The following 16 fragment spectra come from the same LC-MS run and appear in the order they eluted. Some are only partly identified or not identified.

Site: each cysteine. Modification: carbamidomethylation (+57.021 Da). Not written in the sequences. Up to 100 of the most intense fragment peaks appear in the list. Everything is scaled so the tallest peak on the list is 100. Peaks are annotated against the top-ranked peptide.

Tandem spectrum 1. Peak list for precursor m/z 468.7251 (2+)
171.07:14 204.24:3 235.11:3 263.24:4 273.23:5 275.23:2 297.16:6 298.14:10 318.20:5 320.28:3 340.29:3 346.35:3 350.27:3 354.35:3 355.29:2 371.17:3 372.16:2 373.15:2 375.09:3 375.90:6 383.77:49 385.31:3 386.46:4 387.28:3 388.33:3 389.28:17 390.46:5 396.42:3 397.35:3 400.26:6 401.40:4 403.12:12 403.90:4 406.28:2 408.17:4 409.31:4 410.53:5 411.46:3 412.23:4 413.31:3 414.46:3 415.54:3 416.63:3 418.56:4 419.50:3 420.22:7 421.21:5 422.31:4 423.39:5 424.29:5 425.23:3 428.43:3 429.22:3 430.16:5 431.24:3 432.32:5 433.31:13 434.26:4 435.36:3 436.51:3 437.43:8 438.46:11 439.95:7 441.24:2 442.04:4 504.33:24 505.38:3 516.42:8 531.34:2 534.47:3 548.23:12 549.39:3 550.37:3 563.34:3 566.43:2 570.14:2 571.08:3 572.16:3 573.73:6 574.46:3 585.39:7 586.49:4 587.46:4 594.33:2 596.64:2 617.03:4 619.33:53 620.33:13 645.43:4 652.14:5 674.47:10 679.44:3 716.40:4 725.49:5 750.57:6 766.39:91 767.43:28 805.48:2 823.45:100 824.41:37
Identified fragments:
y(8)	823.45
y(7)	766.39
y(6)	619.33
y(7)^2	383.77
y(8) iso1	824.41
y(7) iso1	767.43
y(5)	504.33
y(4)	389.28
b(2)	171.07
b(4)	433.31
y(6) iso1	620.33
b(5)	548.23
b(3)	318.20
y(4) iso1	390.46
b(4) iso1	434.26
b(5) iso1	549.39
y(5) iso1	505.38
y(2)	204.24
y(3)	275.23
Putative IDs:
1. IGFDDNAGK	0.99

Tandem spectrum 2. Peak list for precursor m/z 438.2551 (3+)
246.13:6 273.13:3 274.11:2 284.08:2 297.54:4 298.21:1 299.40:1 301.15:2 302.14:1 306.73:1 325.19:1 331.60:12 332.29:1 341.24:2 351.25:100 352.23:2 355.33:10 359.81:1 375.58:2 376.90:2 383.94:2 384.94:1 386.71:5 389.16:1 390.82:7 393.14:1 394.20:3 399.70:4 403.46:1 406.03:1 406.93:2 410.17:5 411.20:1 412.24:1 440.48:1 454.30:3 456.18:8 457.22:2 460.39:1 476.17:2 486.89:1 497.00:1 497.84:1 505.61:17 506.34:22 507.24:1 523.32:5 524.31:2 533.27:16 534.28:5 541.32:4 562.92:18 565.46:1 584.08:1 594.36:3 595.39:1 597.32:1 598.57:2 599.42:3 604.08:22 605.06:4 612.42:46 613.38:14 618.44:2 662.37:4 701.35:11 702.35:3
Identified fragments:
y(7)^2	351.25
b(6)	612.42
y(5)	533.27
b(6) iso1	613.38
y(7)	701.35
b(7)^2	355.33
b(8)^2	390.82
y(2)	246.13
y(8)^2	386.71
b(5)-18	523.32
b(5)	541.32
y(7) iso1	702.35
b(4)	454.30
b(6)-18	594.36
b(3)	341.24
b(5)-18 iso1	524.31
b(6)-18 iso1	595.39
Putative IDs:
1. KVIISAPAGN[+0.9840]DVK	0.95

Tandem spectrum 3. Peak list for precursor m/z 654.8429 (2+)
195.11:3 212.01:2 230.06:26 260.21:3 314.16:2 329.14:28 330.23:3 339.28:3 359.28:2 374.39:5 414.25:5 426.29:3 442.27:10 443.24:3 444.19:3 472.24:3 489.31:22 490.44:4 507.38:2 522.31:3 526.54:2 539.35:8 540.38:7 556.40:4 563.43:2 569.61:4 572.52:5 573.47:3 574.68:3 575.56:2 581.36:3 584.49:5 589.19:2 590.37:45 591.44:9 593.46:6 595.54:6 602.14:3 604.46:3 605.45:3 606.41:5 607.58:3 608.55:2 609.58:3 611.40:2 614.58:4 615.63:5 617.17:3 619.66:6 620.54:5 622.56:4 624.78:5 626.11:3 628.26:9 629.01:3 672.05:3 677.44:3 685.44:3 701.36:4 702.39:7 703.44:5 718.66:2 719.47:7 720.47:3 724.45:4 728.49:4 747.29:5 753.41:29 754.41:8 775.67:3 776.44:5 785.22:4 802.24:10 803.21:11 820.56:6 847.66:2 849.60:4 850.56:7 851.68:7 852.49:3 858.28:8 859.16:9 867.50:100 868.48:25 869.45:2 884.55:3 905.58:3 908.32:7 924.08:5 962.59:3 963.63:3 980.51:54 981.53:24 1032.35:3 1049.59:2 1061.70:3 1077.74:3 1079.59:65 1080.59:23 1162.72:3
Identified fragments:
y(7)	867.50
y(9)	1079.59
y(8)	980.51
y(5)	590.37
y(6)	753.41
b(3)	329.14
b(2)	230.06
y(7) iso1	868.48
y(8) iso1	981.53
y(9) iso1	1080.59
y(4)	489.31
b(4)	442.27
y(5) iso1	591.44
b(5)-17	539.35
y(6) iso1	754.41
b(6)	719.47
b(6)-17	702.39
a(4)	414.25
y(3)	374.39
b(5)	556.40
y(4) iso1	490.44
b(6)-18	701.36
y(2)	260.21
y(8)-18	962.59
b(4) iso1	443.24
y(4)-17	472.24
b(6) iso1	720.47
b(9)	1049.59
Putative IDs:
1. TQVINYTN[+0.9840]NLK	0.70
2. TQVINYTNN[+0.9840]LK	0.30

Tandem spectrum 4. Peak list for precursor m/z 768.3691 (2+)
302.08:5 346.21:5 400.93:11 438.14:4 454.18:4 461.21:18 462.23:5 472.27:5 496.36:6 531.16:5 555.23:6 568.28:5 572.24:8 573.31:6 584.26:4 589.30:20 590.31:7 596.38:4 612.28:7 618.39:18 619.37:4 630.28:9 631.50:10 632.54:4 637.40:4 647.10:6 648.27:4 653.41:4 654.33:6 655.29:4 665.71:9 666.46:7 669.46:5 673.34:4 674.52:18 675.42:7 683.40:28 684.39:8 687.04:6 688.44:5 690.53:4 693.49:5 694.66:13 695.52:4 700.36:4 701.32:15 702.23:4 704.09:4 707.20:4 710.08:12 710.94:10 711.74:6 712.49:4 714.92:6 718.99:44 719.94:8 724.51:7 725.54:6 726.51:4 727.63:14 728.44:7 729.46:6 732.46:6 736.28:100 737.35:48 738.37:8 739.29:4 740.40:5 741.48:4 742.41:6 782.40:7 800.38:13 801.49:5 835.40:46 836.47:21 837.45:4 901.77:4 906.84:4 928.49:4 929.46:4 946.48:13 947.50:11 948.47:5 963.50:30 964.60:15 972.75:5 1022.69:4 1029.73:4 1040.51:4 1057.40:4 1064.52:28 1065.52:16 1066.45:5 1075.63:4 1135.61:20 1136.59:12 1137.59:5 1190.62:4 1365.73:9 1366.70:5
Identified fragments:
y(6)	736.28
y(6) iso1	737.35
y(7)	835.40
y(13)^2	718.99
y(8)	963.50
y(12)^2 or b(7)-18	683.40
y(9)	1064.52
y(7) iso1	836.47
y(5)	589.30
y(10)	1135.61
y(12)-18^2	674.52
y(4)	461.21
y(9) iso1	1065.52
y(8) iso1	964.60
b(7)	701.32
y(8)-17	946.48
b(8)	800.38
y(10) iso1	1136.59
y(13)-18^2	710.08
b(9)	947.50
y(12)	1365.73
y(5)-17	572.24
b(8)-18	782.40
y(5) iso1	590.31
b(6)	573.31
b(6)-18	555.23
y(4) iso1	462.23
y(3)	346.21
y(12) iso1	1366.70
b(9) iso1	948.47
b(5)	472.27
b(8) iso1	801.49
b(7) iso1	702.23
b(9)-18	929.46
a(7)	673.34
b(10)	1075.63
b(5)-18	454.18
b(11)	1190.62
Putative IDs:
1. VAN[+0.9840]DATQVFQDAQK	0.95

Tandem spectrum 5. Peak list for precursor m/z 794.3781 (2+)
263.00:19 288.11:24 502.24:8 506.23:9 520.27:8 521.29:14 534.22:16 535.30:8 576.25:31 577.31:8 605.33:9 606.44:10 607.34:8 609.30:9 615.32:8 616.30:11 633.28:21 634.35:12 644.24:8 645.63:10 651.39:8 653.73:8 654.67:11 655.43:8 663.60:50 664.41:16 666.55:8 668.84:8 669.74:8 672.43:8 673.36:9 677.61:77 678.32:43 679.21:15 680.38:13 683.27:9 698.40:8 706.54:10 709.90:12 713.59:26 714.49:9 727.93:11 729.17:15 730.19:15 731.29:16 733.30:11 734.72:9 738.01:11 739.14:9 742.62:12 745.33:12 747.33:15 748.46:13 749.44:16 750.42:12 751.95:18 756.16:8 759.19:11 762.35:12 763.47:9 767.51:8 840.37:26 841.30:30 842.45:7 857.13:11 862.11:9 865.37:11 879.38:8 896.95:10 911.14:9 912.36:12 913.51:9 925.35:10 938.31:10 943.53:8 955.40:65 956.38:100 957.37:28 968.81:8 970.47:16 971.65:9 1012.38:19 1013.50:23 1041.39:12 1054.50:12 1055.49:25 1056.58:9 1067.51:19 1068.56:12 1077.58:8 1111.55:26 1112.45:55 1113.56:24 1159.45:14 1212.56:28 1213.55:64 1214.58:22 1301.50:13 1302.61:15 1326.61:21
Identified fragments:
y(6)	677.61
y(8)	955.40
y(12)^2	663.60
y(5)	576.25
y(11)	1212.56
y(10)	1111.55
y(7)	840.37
b(6)	633.28
b(9)	1012.38
b(2)	263.00
b(5)	534.22
y(9)	1054.50
a(5)	506.23
a(6)	605.33
b(6)-18	615.32
y(5) iso1	577.31
b(5) iso1	535.30
Putative IDs:
1. VYITGVDYTN[+0.9840]DAQK	0.55
2. VYITGVDYTNDAQ[+0.9840]K	0.40

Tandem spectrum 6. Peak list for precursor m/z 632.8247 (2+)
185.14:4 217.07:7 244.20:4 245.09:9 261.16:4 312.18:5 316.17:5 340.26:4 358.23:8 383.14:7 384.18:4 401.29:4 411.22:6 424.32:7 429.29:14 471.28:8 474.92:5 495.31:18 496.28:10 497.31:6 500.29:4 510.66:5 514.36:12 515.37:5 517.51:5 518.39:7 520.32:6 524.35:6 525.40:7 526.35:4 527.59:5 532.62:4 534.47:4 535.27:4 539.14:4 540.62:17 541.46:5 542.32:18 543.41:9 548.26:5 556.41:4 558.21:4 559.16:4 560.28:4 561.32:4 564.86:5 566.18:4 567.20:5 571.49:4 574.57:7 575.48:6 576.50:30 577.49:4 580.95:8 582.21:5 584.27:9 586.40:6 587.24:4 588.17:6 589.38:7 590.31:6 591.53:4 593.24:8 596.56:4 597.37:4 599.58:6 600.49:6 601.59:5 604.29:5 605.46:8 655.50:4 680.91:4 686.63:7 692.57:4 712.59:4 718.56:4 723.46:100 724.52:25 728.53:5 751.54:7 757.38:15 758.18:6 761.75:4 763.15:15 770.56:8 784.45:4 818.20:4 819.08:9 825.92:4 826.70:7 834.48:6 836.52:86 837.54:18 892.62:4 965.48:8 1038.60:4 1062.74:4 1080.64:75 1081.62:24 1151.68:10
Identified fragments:
y(6)	723.46
y(7)	836.52
y(9)	1080.64
y(10)^2	576.50
y(6) iso1	724.52
y(9) iso1	1081.62
y(7) iso1	837.54
y(4)	495.31
b(5)	542.32
b(4)	429.29
a(5)	514.36
y(10)	1151.68
b(5) iso1	543.41
y(5)-17	593.24
y(8)	965.48
b(7)	770.56
y(3)	424.32
b(5)-17	525.40
b(5)-18	524.35
b(4)-18	411.22
y(2)	261.16
b(2)	185.14
y(2)-17	244.20
a(4)	401.29
b(6)	655.50
Putative IDs:
1. LAN[+0.9840]EIIDAYNK	0.99

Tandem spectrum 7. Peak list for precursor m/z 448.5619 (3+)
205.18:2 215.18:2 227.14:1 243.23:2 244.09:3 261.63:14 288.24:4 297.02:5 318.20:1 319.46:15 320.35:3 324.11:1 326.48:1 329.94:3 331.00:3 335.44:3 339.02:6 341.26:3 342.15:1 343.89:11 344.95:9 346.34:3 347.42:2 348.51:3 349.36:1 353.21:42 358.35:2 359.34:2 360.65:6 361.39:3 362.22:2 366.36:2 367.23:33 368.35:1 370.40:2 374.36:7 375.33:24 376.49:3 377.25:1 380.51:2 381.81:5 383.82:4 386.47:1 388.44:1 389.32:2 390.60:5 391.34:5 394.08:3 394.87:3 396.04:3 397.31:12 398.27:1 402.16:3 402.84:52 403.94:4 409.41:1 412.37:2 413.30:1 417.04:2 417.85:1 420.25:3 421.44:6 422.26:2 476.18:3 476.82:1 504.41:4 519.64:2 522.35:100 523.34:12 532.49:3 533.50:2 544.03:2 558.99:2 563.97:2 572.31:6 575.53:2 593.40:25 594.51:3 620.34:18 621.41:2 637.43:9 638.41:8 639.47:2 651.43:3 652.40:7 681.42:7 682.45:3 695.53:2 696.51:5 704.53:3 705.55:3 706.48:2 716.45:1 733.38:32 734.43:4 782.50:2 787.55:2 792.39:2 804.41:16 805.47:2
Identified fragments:
y(4)	522.35
b(8)-18^2	402.84
b(7)-18^2	367.23
b(7)-18	733.38
y(5)	593.40
y(3)	375.33
b(6)-18	620.34
b(8)-18	804.41
y(4)^2	261.63
y(4) iso1	523.34
b(7)-18 iso1	734.43
y(2)	288.24
y(5) iso1	594.51
y(3) iso1	376.49
b(8)-18 iso1	805.47
b(6)-18 iso1	621.41
Putative IDs:
1. EAGDHQLAFSLR	0.98

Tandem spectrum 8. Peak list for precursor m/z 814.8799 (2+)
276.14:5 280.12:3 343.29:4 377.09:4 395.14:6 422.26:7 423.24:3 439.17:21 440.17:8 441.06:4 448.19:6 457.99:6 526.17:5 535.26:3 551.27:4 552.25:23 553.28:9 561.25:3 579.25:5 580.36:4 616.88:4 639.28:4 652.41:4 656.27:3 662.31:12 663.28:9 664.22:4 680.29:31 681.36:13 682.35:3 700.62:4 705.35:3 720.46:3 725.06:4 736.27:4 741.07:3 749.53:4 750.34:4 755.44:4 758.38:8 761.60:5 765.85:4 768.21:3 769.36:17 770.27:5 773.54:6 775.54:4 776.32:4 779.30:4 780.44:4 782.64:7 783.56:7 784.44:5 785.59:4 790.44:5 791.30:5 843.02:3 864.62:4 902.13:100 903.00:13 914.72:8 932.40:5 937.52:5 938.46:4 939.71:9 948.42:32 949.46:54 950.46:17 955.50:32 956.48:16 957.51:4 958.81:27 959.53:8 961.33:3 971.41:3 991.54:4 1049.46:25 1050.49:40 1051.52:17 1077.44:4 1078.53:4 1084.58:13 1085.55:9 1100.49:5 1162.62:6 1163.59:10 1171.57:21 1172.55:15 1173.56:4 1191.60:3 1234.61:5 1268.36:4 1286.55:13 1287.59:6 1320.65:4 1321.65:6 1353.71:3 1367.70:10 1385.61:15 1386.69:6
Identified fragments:
b(8)	949.46
y(7)	955.50
y(5)	680.29
a(9)	1049.46
y(4)	552.25
y(3)	439.17
y(9)	1171.57
b(8) iso1	950.46
y(7) iso1	956.48
y(9) iso1	1172.55
y(5) iso1	681.36
y(10)	1286.55
y(8)	1084.58
y(5)-18	662.31
y(4) iso1	553.28
y(8) iso1	1085.55
y(12)^2	758.38
y(3)-17	422.26
y(10) iso1	1287.59
y(2)	276.14
y(6)-18	790.44
y(7)-18	937.52
b(8)-17	932.40
b(9)	1077.44
b(3)	343.29
y(4)-17	535.26
b(6)-18	656.27
b(11)	1353.71
Putative IDs:
1. LN[+0.9840]NDSEFQQLYTR	0.90
2. LNN[+0.9840]DSEFQQLYTR	0.10

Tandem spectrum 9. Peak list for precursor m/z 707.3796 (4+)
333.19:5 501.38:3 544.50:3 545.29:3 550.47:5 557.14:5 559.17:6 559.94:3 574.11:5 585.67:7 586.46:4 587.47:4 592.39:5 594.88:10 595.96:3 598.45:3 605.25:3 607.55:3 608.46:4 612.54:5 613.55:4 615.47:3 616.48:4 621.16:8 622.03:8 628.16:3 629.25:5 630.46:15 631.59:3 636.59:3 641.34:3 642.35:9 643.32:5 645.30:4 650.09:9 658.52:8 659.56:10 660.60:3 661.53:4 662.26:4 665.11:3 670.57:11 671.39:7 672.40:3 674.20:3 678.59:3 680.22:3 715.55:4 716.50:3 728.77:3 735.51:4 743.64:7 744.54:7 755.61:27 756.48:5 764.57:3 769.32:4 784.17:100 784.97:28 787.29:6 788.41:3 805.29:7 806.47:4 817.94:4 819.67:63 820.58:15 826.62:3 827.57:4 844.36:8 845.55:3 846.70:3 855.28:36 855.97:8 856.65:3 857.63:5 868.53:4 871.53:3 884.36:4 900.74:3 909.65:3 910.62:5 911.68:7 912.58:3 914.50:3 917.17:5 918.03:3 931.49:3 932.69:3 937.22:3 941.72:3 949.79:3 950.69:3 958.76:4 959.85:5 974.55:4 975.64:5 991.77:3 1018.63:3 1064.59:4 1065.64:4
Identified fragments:
y(14)^2	784.17
y(15)^2	819.67
y(16)^2	855.28
y(13)^2	755.61
b(6) or b(12)^2	630.46
y(11)^2	670.57
b(11)^2	594.88
b(13)-18^2	650.09
y(5)	642.35
y(2)	333.19
y(5) iso1	643.32
Putative IDs:
1. KITETGITCLAAGIGNIHGIYPPDWK with an M+1 precursor	0.45
2. KLTETGITCLAAGIGNIHGIYPPDWK with an M+1 precursor	0.45

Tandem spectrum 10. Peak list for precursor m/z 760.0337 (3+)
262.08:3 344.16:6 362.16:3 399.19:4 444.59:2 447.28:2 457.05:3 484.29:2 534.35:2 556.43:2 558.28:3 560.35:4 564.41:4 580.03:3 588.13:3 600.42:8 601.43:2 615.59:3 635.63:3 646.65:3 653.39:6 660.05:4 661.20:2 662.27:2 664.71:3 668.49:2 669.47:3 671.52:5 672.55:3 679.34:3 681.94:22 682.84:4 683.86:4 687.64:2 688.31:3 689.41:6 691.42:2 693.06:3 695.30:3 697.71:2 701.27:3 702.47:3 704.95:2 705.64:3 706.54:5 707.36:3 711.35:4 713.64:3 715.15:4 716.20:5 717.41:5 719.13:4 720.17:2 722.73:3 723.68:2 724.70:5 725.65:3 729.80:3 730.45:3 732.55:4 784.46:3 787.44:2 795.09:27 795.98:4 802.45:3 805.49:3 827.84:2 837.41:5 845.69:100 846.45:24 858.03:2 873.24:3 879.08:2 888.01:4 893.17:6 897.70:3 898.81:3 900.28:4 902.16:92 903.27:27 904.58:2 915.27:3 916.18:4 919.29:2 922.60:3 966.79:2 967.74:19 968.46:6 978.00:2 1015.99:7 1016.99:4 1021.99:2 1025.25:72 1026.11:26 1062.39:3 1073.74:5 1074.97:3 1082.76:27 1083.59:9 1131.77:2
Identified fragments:
y(13)^2	845.69
y(14)^2	902.16
y(16)^2	1025.25
y(12)^2	795.09
y(17)^2	1082.76
y(10)^2	681.94
y(15)^2	967.74
b(3)	344.16
b(6)	689.41
y(4)	564.41
b(7)	802.45
y(5)	679.34
Putative IDs:
1. LDDMLTLIYYNNEDNRFK with an M+1 precursor	0.98

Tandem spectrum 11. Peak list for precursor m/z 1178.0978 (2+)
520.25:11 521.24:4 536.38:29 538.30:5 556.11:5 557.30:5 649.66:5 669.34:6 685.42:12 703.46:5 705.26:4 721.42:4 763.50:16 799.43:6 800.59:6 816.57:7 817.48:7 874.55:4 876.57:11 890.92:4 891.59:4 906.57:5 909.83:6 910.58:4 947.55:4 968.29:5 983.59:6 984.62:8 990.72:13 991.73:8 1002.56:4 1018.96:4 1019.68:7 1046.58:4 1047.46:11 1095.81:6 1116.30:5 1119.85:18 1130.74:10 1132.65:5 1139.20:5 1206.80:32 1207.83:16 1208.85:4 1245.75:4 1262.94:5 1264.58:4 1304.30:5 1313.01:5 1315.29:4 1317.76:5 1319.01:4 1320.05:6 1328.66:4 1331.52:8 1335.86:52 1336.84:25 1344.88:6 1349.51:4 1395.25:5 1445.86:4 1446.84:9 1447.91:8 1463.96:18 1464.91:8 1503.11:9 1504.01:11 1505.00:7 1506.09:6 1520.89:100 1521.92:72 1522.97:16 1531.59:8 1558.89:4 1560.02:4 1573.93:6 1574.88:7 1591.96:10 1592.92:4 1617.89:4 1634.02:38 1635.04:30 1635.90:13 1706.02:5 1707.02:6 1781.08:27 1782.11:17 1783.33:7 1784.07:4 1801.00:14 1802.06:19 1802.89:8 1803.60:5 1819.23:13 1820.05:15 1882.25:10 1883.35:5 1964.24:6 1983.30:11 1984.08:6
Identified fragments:
y(13)	1520.89
y(13) iso1	1521.92
y(11)	1335.86
y(14)	1634.02
y(10)	1206.80
y(14) iso1	1635.04
y(4)	536.38
y(15)	1781.08
y(11) iso1	1336.84
y(9)	1119.85
y(12)	1463.96
y(15) iso1	1782.11
y(10) iso1	1207.83
y(6)	763.50
b(16)-18	1801.00
y(8)	990.72
y(7)	876.57
y(17)	1983.30
b(14)	1591.96
y(16)	1882.25
b(10)-18	1130.74
y(12)-17	1446.84
y(8) iso1	991.73
y(12)-17 iso1	1447.91
y(12) iso1	1464.91
b(7)-18	816.57
b(9)	1019.68
b(14)-18	1573.93
b(6)-18	703.46
y(5)	649.66
y(11)-18	1317.76
y(16) iso1	1883.35
b(15)	1706.02
b(6)	721.42
b(8)	891.59
b(8)-17	874.55
b(14) iso1	1592.92
b(9)-17	1002.56
y(12)-18	1445.86
Putative IDs:
1. ENQTTFLGQESENLNIYLLK with an M+1 precursor	0.99

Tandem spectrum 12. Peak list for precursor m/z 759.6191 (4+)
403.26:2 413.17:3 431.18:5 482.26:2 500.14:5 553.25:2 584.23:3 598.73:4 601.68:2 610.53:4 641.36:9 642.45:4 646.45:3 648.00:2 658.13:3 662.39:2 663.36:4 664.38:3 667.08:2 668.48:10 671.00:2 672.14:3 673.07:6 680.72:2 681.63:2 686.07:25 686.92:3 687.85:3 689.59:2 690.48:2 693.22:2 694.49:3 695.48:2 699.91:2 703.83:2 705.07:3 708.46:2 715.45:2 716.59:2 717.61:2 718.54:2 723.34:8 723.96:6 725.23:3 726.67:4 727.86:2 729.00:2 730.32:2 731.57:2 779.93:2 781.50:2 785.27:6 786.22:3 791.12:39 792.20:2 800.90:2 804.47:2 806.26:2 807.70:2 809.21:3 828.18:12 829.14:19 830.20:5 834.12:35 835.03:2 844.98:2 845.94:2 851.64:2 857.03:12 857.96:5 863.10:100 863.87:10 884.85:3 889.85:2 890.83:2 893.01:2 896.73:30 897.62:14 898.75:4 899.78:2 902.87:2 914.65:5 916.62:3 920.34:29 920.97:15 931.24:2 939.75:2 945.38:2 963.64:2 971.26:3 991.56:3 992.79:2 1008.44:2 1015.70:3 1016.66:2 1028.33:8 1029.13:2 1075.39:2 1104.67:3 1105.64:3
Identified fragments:
y(24)^3	863.10
y(22)^3	791.12
y(23)^3	834.12
y(25)^3	896.73
y(26)^3	920.34
y(19)^3	686.07
y(16)^2	829.14
y(6)	641.36
y(19)^2	1028.33
y(6) iso1	642.45
y(5)	584.23
Putative IDs:
1. EFATSEDSINFHPGAVLGFFNIGGSHQR with an M+1 precursor	0.95

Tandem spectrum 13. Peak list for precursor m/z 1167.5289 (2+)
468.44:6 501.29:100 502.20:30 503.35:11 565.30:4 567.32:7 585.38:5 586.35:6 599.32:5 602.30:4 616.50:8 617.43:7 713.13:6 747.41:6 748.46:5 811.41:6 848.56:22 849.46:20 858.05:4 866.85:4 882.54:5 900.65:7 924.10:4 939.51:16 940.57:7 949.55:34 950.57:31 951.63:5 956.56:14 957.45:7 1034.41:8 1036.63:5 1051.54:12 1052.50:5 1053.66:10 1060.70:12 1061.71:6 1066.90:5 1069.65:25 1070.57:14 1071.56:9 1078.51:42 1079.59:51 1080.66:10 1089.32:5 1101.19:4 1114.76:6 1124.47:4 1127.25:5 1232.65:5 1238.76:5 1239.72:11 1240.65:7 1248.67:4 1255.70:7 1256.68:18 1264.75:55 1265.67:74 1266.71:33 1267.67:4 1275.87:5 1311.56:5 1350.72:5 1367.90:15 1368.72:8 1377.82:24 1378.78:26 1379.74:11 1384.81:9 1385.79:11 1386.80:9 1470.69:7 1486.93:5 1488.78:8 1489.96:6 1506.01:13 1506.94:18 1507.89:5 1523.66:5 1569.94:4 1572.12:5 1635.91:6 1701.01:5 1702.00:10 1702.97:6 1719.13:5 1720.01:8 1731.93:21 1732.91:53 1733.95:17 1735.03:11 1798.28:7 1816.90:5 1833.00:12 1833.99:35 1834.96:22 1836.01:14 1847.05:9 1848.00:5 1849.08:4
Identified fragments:
y(4)	501.29
y(10)	1264.75
y(14)	1732.91
y(9)	1078.51
b(16)	1833.99
y(8)	949.55
y(4) iso1	502.20
y(11)	1377.82
b(16) iso1	1834.96
y(7)	848.56
y(12)	1506.94
b(11)	1256.68
y(14) iso1	1733.95
b(9)-18	939.51
b(12)-18	1367.90
y(9)-18	1060.70
b(11)-17	1239.72
b(12)	1385.79
b(10)-17	1053.66
y(15)	1847.05
b(12) iso1	1386.80
y(5)	616.50
y(12)-18	1488.78
b(11)-17 iso1	1240.65
y(12)-18 iso1	1489.96
y(13)	1635.91
y(6)	747.41
b(8)-17	811.41
y(15) iso1	1848.00
y(12) iso1	1507.89
b(11)-18	1238.76
b(16)-17	1816.90
y(5)-17	599.32
b(13)	1486.93
b(6)-17	585.38
y(15)^2	924.10
b(14)-18	1569.94
b(6)	602.30
Putative IDs:
1. GLGEMNPEQ[+0.9840]LWETTMDPQTR	0.75

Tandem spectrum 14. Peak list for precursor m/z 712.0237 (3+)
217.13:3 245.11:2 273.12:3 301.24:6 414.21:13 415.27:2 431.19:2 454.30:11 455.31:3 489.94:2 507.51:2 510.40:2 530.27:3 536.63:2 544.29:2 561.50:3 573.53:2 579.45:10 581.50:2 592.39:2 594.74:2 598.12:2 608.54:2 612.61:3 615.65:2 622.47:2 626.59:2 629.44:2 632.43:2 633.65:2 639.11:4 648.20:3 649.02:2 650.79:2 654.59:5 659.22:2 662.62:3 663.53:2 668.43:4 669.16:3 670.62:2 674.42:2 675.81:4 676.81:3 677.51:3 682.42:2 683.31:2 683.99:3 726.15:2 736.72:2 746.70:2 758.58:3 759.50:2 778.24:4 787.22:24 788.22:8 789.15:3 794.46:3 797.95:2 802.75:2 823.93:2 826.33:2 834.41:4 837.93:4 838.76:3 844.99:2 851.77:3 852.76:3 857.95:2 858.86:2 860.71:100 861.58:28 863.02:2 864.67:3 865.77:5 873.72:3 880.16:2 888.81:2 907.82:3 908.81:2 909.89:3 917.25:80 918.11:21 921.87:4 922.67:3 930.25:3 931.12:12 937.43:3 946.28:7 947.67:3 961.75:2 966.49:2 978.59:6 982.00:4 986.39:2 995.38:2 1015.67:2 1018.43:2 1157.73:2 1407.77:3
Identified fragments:
y(14)^2	860.71
y(15)^2	917.25
y(13)^2	787.22
b(3)	414.21
b(2)	301.24
a(2)	273.12
y(12)^2	758.58
b(3) iso1	415.27
Putative IDs:
1. NWIFGTNPFFSYENIKR with an M+1 precursor	0.65
2. NWIFGTN[+0.9840]PFFSYENIKR	0.35

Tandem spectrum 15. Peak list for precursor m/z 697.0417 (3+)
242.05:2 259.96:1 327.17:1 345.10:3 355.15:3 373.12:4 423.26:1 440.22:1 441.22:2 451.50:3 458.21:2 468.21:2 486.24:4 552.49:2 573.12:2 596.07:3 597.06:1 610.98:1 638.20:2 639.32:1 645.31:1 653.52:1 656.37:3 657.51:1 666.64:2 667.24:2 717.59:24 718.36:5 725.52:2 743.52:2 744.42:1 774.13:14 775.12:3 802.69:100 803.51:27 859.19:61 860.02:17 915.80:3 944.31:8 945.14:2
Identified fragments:
y(16)^2	802.69
y(17)^2	859.19
y(14)^2	717.59
y(15)^2	774.13
y(19)^2	944.31
b(5)	486.24
b(4)	373.12
y(8)^2	451.50
y(18)^2	915.80
a(4)	345.10
b(4)-18	355.15
y(11)^2	596.07
b(7)	656.37
b(3)-18	242.05
a(5)	458.21
y(10)^2	552.49
b(7) iso1	657.51
Putative IDs:
1. N[+0.9840]SGLLGLSGVSSDLRDVISAK	0.95

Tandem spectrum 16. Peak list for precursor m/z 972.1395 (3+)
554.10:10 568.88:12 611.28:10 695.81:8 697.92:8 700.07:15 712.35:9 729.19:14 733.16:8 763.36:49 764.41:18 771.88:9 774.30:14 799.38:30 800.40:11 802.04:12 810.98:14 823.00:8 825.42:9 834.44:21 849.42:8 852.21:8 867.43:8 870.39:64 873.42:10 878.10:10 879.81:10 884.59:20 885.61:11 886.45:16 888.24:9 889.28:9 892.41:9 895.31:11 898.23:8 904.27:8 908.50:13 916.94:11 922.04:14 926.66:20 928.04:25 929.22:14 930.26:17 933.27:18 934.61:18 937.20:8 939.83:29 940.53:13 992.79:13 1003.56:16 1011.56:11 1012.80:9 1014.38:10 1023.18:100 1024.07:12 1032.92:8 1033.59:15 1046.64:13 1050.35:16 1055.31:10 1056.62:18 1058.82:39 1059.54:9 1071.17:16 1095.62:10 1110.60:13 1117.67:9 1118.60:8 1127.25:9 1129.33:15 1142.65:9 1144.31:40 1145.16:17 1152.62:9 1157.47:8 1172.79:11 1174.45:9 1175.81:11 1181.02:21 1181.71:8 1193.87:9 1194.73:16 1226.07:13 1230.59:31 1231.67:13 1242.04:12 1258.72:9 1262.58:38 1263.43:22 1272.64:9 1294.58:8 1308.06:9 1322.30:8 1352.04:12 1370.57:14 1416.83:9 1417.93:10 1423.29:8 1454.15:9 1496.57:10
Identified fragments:
b(19)^2	1023.18
y(8)	870.39
b(20)^2	1058.82
b(24)^2	1262.58
b(12) or y(23)^2	1230.59
y(7)	799.38
b(17)^2	884.59
y(20)^2	1071.17
b(7)	774.30
b(16)^2	810.98
b(10)	1046.64
y(7) iso1	800.40
y(4)	554.10
y(5)	611.28
b(11)	1117.67
y(6)	712.35
b(22)^2	1152.62
b(14)	1416.83
b(11) iso1	1118.60
y(11)	1294.58
Putative IDs:
1. IPFPGYVGTNAISVFGFNYASTGYSER	0.99

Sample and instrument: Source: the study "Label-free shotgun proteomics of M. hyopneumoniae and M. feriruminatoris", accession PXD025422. The study covers Mesomycoplasma hyopneumoniae 232 and Mycoplasma feriruminatoris. Sample conditions: strain: 232; material: cells; medium: Hayflick medium without glucose with 0.5% sodium pyruvate; time: 48 h growth. Digestion protease: trypsin. The fragmentation method was CID, and the measurements were made on LTQ Orbitrap Velos. Expect fragment mass errors of up to 0.5 m/z.